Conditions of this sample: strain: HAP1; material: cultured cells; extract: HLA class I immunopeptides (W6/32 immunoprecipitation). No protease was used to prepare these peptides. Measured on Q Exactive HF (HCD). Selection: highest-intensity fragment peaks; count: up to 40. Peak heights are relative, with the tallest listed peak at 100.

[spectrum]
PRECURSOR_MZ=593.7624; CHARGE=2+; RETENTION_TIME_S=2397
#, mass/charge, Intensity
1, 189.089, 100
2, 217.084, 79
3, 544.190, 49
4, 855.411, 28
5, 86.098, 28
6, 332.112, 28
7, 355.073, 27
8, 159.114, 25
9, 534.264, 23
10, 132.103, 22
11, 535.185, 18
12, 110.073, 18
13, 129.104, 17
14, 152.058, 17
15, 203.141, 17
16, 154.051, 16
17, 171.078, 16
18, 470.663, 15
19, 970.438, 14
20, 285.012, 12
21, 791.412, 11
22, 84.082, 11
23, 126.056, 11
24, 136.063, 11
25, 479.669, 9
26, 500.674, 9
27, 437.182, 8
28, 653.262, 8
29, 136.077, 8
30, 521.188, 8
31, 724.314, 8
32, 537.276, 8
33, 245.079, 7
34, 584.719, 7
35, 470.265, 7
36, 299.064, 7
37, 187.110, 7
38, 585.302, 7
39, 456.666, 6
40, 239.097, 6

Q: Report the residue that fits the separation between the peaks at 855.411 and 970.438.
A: gap=115.027; residue=aspartate (D); residue mass=115.027

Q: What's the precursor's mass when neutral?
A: Taking the proton mass 1.00728 off the m/z and then multiplying by 2 gives 1185.510 Da.

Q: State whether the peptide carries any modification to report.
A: Yes, the peptide bears oxidation on M9.

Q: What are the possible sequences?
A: SEDPSHPSM[Oxidation]AL
Match probability: 0.99

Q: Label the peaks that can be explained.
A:
* 86.098 = L/I immonium
* 110.073 = H immonium
* 132.103 = y1
* 189.089 = a2
* 203.141 = y2
* 217.084 = b2
* 245.079 = int ED
* 332.112 = b3
* 437.182 = int DPSH
* 470.265 = y5-CH4SO
* 534.264 = y5
* 653.262 = b6
* 791.412 = y8-CH4SO
* 855.411 = y8
* 970.438 = y9

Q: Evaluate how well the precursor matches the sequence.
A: The calculated m/z equals 593.7559; accordingly, the error equals +11.0 ppm.

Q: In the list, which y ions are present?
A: y1, y2, y5, y8 and y9.

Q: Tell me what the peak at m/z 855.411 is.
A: m/z 855.411 = y8; the last 8 residues (PSHPSMAL), charge 1+.

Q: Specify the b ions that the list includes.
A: b2, b3 and b6.